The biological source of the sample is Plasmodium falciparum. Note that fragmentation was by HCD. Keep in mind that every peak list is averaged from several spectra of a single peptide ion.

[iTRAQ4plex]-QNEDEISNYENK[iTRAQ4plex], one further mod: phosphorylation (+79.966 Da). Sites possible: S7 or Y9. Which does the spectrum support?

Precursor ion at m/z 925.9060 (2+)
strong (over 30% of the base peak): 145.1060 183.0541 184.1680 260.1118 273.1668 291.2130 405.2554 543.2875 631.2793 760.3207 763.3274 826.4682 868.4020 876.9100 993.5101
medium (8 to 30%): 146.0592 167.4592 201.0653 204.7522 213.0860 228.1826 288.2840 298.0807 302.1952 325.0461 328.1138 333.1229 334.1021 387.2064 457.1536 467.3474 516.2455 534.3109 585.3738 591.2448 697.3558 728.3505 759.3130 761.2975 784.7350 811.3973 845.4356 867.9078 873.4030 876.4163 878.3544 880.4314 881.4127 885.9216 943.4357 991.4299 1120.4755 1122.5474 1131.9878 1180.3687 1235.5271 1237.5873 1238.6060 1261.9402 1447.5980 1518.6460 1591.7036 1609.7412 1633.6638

Modification site S7, peptide [iTRAQ4plex]-QNEDEIS[Phospho]NYENK[iTRAQ4plex]. A modification at S7 accounts for y4 at 697.3558 and y5 at 811.3973, whereas one at Y9 does not.

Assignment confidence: almost certain, 99%
Matched peaks: 145.11 is whole tag; 273.17 is b1; 291.21 is y1; 387.21 is b2; 405.26 is y2; 516.25 is b3; 534.31 is y3; 631.28 is b4; 697.36 is y4; 760.32 is b5; 811.40 is y5; 873.40 is b6; 876.91 is precursor-H3PO4^2+; 880.43 is y6-H3PO4; 993.51 is y7-H3PO4; 1122.55 is y8-H3PO4; 1237.59 is y9-H3PO4; 1238.61 is y9-H3PO4 M+1; 1447.60 is y10-NH3